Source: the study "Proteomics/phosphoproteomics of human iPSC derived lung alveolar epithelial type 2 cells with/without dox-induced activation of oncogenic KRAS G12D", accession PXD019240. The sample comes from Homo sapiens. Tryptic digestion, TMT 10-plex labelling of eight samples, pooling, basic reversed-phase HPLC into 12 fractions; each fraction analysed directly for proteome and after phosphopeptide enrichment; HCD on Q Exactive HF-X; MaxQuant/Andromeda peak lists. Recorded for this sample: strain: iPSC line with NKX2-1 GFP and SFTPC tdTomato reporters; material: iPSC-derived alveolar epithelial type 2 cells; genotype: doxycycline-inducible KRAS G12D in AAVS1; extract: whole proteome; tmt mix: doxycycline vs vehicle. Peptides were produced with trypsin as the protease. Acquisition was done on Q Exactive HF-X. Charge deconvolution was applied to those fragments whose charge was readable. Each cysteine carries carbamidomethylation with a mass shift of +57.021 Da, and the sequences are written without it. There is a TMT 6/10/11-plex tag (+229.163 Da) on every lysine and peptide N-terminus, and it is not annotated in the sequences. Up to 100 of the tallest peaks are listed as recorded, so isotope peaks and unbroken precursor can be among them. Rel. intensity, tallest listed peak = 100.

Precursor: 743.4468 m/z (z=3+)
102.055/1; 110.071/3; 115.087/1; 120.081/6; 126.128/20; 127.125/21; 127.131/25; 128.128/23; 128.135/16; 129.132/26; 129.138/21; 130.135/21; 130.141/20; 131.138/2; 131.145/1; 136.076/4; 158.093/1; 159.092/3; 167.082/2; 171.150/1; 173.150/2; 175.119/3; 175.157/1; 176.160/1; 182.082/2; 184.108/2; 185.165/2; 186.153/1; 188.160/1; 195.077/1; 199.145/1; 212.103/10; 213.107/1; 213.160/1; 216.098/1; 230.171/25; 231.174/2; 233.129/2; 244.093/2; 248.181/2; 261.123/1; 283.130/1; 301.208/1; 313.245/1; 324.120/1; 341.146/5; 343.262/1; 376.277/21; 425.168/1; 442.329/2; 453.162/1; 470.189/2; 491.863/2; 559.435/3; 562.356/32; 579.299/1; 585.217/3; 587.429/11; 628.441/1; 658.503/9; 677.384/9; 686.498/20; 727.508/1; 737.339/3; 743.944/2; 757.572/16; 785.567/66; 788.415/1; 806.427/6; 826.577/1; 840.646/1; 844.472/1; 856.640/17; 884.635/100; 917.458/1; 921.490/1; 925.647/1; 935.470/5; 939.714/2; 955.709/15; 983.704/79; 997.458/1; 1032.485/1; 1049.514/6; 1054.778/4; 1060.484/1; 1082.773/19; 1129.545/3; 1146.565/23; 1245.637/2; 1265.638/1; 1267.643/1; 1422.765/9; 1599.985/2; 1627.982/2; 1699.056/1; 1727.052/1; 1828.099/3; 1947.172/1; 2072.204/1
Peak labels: 102.055 E immonium, 126.128 reporter ion, 127.125 reporter ion, 127.131 reporter ion, 128.128 reporter ion, 128.135 reporter ion, 129.132 reporter ion, 129.138 reporter ion, 130.135 reporter ion, 130.141 reporter ion, 131.138 reporter ion, 131.145 reporter ion, 159.092 W immonium, 171.150 VV-28 internal, 184.108 PN-28 internal, 199.145 VV internal, 212.103 PN internal, 213.107 PN internal+i, 216.098 NE-28 internal, 230.171 whole tag, 231.174 whole tag+i, 244.093 NE internal, 341.146 PNE internal, 376.277 y1, 470.189 PNEE internal, 559.435 a1, 562.356 y2, 585.217 PNEED internal, 587.429 b1, 658.503 a2, 677.384 y3, 686.498 b2, 757.572 a3, 785.567 b3, 788.415 y4-18, 806.427 y4, 856.640 a4, 884.635 b4, 917.458 y5-18, 935.470 y5, 955.709 a5, 983.704 b5, 1032.485 y6-17, 1049.514 y6, 1054.778 a6, 1082.773 b6, 1129.545 y7-17, 1146.565 y7, 1245.637 y8
Top hit: KVVVVVPNEEDWK - very strong
Elemental formula: C95[13C]12H173N20[15N]3O27
Error: +0.0 ppm
Matched intensity: 89%
Bonds covered: 12 of 12
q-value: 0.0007
Protein's organism: Homo sapiens
Residues whose order the peaks leave open: none